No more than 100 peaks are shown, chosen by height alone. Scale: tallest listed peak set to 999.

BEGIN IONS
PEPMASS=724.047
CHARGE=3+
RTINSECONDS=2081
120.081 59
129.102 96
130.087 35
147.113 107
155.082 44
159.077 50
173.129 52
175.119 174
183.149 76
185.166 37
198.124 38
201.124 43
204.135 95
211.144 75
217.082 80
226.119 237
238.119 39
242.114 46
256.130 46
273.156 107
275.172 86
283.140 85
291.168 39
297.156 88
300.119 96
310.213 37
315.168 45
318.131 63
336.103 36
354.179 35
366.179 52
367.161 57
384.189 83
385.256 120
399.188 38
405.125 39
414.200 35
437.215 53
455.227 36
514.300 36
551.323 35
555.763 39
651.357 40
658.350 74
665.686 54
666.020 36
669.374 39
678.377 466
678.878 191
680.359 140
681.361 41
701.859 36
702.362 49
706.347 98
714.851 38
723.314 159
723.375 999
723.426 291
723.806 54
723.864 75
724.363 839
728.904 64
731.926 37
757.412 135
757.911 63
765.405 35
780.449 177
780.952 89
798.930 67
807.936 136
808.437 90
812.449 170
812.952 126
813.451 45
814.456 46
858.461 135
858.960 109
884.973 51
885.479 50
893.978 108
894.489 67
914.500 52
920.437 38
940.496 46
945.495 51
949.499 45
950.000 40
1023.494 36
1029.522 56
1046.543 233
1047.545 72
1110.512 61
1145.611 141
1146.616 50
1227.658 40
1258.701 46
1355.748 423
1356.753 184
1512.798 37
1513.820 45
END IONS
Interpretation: TGPQATTGTPLVTMRPASQAGK - 99%
Chemical formula: C91H156N28O31S | Calculated monoisotopic mass: 2169.1212 Da | From protein: Host cell factor 1 (HCFC1, P51610) | Position in protein: 490-511 | Neutral mass: 2169.119 Da | Stretches of unproven order: T1-G2, P16-Q19
Fragment assignments: y13^2 = 678.377, y13 = 1355.748, int(PQ) = 226.119, y10 = 1046.543, y13^2 iso1 = 678.878, y13 iso1 = 1356.753, y11 = 1145.611, y16^2 = 807.936, y17^2 = 858.461, y15^2 = 757.412, y17^2 iso1 = 858.960, y18^2 = 893.978, y1 = 147.113, y1-H2O = 129.102, y2 = 204.135, y16^2 iso1 = 808.437, int(PQA) = 297.156, y3 = 275.172, int(GPQ) = 283.140, b4 = 384.189, int(PL-CO) = 183.149, int(PL) = 211.144, y7 = 658.350, y10 iso1 = 1047.545, y16-H2O^2 = 798.930, y14^2 = 728.904, y15^2 iso1 = 757.911, b4-NH3 = 367.161, y10-NH3 = 1029.522, b5-H2O = 437.215, int(VT-CO) = 173.129, b4-H2O = 366.179, y18-H2O^2 = 884.973, y9 = 945.495, y11 iso1 = 1146.616, b2 = 159.077, y18-H2O^2 iso1 = 885.479, y8 = 814.456, y12 = 1258.701, b3 = 256.130, y15 = 1513.820, y19-NH3^2 = 949.499, int(GP) = 155.082, int(VT) = 201.124, y19-NH3^2 iso1 = 950.000, y13-H2O^2 = 669.374, b3-H2O = 238.119, int(PQ-CO) = 198.124, b15 = 1512.798, int(PLV) = 310.213, b5 = 455.227, int(GPQA) = 354.179, y1-NH3 = 130.087

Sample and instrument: Derived from Homo sapiens. Conditions of this sample: clinical group: histologically normal; time: adult; material: CD4+ T cells; extract: basic reversed-phase peptide fractionation; method: basic reversed-phase fractionation, LTQ Orbitrap Elite; fraction: 10. The fragments were produced by HCD.